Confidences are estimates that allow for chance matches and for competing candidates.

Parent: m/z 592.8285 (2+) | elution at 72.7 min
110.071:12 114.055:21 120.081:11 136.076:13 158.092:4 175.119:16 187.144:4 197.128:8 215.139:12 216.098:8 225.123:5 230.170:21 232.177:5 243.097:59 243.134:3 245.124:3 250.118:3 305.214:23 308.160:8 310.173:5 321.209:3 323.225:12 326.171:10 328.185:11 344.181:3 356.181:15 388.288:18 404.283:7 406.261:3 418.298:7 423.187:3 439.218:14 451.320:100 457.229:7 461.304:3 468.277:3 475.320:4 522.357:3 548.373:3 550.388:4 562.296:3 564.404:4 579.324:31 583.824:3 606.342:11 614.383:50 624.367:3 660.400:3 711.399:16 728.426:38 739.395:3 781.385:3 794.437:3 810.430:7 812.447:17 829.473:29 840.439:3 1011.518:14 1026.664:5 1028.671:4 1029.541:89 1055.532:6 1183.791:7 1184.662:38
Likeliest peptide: [+42.0106]-AEITNYK[+304.2071]
Match confidence: 0.60
Runners-up: [+42.0106]-AELTNYK[+304.2071] (0.40)
Precursor neutral mass: 1183.642 Da
Peaks accounted for, taking the likeliest candidate: 114.055 b1, 136.076 immonium Y, 187.144 internal IT-CO, 197.128 internal IT-H2O, 215.139 internal IT, 216.098 internal TN, 225.123 internal EI-H2O, 243.097 b2, 243.134 internal EI, 305.214 cleaved tag, 326.171 internal EIT-H2O, 328.185 a3, 344.181 internal EIT, 356.181 b3, 439.218 b4-H2O, 451.320 y1, 457.229 b4, 583.824 p-H2O^2, 614.383 y2, 711.399 y3-NH3, 728.426 y3, 812.447 y4-NH3, 829.473 y4
Likely also present: [+304.2071]-VSDFGLSR (2+, m/z 592.83): 175.119 y1, 579.324 y5, 606.342 b3, 781.385 y7, 810.430 b5

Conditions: Source species: Mus musculus. Sample details: material: chondrocytes; extract: total protein (unenriched); fraction: 06. The enzyme used for digestion was trypsin. Analysis was carried out on Orbitrap Fusion Lumos.